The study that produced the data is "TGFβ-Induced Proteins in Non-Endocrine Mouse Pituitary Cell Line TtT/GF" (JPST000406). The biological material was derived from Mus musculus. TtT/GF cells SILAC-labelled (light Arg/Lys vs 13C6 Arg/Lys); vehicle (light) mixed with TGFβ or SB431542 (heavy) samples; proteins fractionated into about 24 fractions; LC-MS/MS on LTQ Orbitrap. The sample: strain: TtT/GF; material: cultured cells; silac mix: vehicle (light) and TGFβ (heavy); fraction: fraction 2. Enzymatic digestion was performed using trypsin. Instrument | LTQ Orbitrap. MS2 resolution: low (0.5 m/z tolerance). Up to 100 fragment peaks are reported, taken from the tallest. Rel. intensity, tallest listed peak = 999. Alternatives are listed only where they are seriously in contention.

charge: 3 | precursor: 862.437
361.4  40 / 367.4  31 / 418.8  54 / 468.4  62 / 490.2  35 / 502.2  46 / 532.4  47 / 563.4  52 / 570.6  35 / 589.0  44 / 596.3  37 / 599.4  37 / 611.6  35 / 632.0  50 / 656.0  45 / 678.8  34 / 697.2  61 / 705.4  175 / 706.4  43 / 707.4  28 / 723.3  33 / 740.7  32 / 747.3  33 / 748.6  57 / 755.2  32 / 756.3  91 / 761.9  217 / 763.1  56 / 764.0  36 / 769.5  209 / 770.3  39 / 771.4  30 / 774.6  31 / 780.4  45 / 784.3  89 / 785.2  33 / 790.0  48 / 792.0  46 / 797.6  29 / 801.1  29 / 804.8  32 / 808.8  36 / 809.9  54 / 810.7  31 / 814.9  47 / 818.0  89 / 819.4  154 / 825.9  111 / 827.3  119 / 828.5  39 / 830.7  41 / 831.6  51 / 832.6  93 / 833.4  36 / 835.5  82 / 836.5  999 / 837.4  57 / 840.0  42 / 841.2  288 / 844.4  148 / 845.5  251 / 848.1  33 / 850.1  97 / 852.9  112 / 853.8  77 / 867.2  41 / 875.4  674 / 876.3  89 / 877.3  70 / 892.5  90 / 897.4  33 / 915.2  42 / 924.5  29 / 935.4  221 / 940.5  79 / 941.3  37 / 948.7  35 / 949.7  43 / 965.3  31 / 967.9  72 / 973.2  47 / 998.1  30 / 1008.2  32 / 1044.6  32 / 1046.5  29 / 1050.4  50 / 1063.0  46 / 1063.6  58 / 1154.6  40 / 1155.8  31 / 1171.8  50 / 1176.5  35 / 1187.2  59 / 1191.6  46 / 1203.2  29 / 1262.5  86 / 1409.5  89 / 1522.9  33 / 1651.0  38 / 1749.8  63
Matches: {"VLPAQATEYAFAFIQVPQDEDAR[Label:13C(6)]": "high, 99%"}
Mods: a heavy SILAC label on R23 | Matched intensity: 39% | Bonds covered: 8 of 22 | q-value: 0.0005 | From protein: Staphylococcal nuclease domain-containing protein 1 (Snd1, Q78PY7) | Protein positions: 788-810 | Species: Mus musculus | Neutral mass: 2584.289 Da | Order not fixed by the main ion series: V1-L2, P3-A10, P17-R23
Assigned peaks: 705.4 -> b13 2+, 761.9 -> b14 2+, 819.4 -> y7-NH3, 825.9 -> b15 2+, 836.5 -> y7, 837.4 -> y7 13C, 875.4 -> b16 2+, 935.4 -> y8, 1044.6 -> b10, 1176.5 -> y10, 1187.2 -> y21 2+, 1191.6 -> b11, 1262.5 -> b12, 1409.5 -> b13, 1522.9 -> b14, 1651.0 -> b15, 1749.8 -> b16